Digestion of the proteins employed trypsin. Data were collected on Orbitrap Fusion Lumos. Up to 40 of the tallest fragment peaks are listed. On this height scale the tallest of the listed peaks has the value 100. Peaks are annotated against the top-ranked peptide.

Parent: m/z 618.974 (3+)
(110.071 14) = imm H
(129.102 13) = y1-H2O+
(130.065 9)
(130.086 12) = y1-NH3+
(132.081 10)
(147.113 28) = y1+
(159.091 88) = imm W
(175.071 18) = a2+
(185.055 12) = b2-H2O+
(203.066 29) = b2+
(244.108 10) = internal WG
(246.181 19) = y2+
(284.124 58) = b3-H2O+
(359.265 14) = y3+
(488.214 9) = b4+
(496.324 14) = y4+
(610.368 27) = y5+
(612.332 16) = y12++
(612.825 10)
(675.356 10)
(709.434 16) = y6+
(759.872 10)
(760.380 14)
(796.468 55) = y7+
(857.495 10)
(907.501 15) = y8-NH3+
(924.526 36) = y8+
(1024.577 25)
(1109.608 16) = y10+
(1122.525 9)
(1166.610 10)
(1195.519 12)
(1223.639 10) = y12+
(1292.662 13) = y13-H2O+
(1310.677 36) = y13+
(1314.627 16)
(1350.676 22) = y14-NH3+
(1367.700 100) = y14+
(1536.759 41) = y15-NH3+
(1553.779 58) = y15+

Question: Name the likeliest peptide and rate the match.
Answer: DSVWGSGGGQQSVNHLVK (0.99)